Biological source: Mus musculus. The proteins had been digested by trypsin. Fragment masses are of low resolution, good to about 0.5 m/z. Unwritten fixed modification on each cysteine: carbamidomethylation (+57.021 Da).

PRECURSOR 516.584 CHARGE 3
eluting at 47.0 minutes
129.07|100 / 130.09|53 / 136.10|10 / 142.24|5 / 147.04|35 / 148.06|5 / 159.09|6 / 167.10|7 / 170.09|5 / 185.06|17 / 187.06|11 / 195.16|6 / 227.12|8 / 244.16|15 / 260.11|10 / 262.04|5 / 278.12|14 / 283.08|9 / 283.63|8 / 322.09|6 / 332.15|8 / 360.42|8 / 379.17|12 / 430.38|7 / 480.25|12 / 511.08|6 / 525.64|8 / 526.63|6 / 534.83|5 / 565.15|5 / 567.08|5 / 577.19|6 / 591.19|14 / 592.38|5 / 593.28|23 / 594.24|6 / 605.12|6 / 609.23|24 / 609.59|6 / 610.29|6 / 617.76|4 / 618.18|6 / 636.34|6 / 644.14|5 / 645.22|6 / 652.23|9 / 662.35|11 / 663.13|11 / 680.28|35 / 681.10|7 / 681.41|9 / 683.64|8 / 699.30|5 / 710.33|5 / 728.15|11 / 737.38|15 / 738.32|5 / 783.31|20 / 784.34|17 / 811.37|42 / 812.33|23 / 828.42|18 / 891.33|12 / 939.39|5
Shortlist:
  SRWYSMKETTMK	0.99
PTMs: none; Cleavages seen: 9 of 11; Taxon: Mus musculus; Measured neutral mass: 1546.730 Da; Residues the ladder does not order: S1-R2, W3-Y4
Ions assigned:
129.07|100 "y1-H2O" / 130.09|53 "unassigned" / 136.10|10 "immonium Y" / 142.24|5 "unassigned" / 147.04|35 "y1" / 148.06|5 "unassigned" / 159.09|6 "immonium W" / 167.10|7 "unassigned" / 170.09|5 "unassigned" / 185.06|17 "unassigned" / 187.06|11 "unassigned" / 195.16|6 "unassigned" / 227.12|8 "b2-NH3" / 244.16|15 "b2" / 260.11|10 "y2-H2O" / 262.04|5 "unassigned" / 278.12|14 "y2" / 283.08|9 "unassigned" / 283.63|8 "unassigned" / 322.09|6 "unassigned" / 332.15|8 "unassigned" / 360.42|8 "y6-H2O^2" / 379.17|12 "y3" / 430.38|7 "unassigned" / 480.25|12 "y4" / 511.08|6 "unassigned" / 525.64|8 "b8-H2O^2" / 526.63|6 "unassigned" / 534.83|5 "b8^2" / 565.15|5 "unassigned" / 567.08|5 "unassigned" / 577.19|6 "unassigned" / 591.19|14 "y5-H2O" / 592.38|5 "y5-H2O 13C" / 593.28|23 "b4" / 594.24|6 "b4 13C" / 605.12|6 "unassigned" / 609.23|24 "y5" / 609.59|6 "unassigned" / 610.29|6 "unassigned" / 617.76|4 "unassigned" / 618.18|6 "unassigned" / 636.34|6 "unassigned" / 644.14|5 "unassigned" / 645.22|6 "unassigned" / 652.23|9 "unassigned" / 662.35|11 "b5-H2O" / 663.13|11 "unassigned" / 680.28|35 "b5" / 681.10|7 "b5 13C" / 681.41|9 "unassigned" / 683.64|8 "unassigned" / 699.30|5 "unassigned" / 710.33|5 "unassigned" / 728.15|11 "unassigned" / 737.38|15 "y6" / 738.32|5 "y6 13C" / 783.31|20 "unassigned" / 784.34|17 "unassigned" / 811.37|42 "b6" / 812.33|23 "b6 13C" / 828.42|18 "unassigned" / 891.33|12 "unassigned" / 939.39|5 "b7"